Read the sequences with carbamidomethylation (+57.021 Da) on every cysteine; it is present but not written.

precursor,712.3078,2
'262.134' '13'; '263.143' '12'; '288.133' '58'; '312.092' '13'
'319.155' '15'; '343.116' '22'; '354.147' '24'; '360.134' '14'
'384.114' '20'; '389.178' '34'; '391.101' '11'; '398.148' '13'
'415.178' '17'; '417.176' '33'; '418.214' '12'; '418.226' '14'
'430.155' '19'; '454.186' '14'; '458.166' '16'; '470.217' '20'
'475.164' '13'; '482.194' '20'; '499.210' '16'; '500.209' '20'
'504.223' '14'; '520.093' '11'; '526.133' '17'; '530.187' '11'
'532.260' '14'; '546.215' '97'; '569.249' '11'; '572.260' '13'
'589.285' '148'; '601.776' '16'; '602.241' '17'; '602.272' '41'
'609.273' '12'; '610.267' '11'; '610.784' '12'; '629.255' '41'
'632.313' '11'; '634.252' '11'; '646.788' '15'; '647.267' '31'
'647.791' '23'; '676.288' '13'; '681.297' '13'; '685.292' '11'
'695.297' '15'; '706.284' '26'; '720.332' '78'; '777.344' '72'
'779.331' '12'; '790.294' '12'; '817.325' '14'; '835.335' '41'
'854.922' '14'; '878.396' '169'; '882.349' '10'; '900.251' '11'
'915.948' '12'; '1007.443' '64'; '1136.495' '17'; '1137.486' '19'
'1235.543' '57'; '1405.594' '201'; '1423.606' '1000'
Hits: {"MGVEETGMGNVGDK": "very high"}
Modifications: none; Formula: C56H94N16O23S2; Calculated mass: 1422.6119 Da; Mass error: -7.6 ppm; Bonds covered: 12 of 13; Measured neutral mass: 1422.601 Da
Peak identities: 262.134: y2, 288.133: b3, 319.155: y3, 360.134: internal-EET, 389.178: y8²⁺, 415.178: internal-GVEE, 417.176: b4, 418.226: y4, 504.223: y10²⁺, 532.260: y5, 546.215: b5, 572.260: y6-NH3, 589.285: y6, 609.273: y12-H2O²⁺, 629.255: b6-H2O, 646.788: y13²⁺, 647.267: b6, 720.332: y7, 777.344: y8, 817.325: b8-H2O, 835.335: b8, 878.396: y9, 1007.443: y10, 1136.495: y11, 1235.543: y12, 1423.606: parent

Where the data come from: Proteolysis was carried out with trypsin.